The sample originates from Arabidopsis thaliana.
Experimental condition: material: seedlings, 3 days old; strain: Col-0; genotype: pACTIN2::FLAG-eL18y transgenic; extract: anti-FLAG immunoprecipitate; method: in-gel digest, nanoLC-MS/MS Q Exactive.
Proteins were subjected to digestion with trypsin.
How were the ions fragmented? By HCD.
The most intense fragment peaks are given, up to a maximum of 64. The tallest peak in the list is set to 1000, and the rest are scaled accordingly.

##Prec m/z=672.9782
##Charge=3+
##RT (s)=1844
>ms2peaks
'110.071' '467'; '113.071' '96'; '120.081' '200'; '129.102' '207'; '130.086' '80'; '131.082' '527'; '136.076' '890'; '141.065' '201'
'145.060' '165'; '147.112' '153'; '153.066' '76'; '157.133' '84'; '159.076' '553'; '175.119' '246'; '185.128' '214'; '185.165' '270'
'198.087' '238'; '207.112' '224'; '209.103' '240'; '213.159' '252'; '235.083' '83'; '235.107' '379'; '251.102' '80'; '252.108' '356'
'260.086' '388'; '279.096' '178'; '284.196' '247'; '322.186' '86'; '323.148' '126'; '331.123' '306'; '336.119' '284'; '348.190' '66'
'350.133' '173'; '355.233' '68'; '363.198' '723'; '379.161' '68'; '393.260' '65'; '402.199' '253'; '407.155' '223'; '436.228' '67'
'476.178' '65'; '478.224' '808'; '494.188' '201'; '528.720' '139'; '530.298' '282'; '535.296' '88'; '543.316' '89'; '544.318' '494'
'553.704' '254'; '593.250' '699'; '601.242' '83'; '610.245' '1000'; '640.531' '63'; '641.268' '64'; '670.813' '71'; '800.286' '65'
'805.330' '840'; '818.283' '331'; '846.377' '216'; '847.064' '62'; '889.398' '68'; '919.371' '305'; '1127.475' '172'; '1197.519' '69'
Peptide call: ASGDYAIVIAHNPDN(+0.98)DTSR, probability 99%
Mods: deamidation on N15
Elemental formula: C84H129N25O33
Mass error: -2.8 ppm
Explained intensity: 71%
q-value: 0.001
From protein: Large ribosomal subunit protein uL2x (RPL8C, Q42064)
Protein's organism: Arabidopsis thaliana
Observed mass: 2015.913 Da
Residues the ladder does not order: A1-S2, G3-D4, A6-I9, P13-D14, T17-S18
Peak identities:
- imm. H, 110.071
- a2, 131.082
- imm. Y, 136.076
- b2-H2O, 141.065
- SG internal, 145.060
- AI-CO internal, 157.133
- b2, 159.076
- y1, 175.119
- AI internal, 185.128
- IV-CO internal, 185.165
- b3-H2O, 198.087
- YA-CO internal, 207.112
- AH internal, 209.103
- IV internal, 213.159
- YA internal, 235.107
- DY-CO internal, 251.102
- HN internal, 252.108
- SGD internal, 260.086
- DY internal, 279.096
- AIV internal, 284.196
- IAH internal, 322.186
- AHN internal, 323.148
- b4, 331.123
- GDY internal, 336.119
- YAI internal, 348.190
- DYA internal, 350.133
- y3, 363.198
- GDYA internal, 407.155
- IAHN internal, 436.228
- b5-H2O, 476.178
- y4, 478.224
- b5, 494.188
- y9++, 528.720
- y5, 593.250
- y7, 805.330
- y8, 919.371
- y10, 1127.475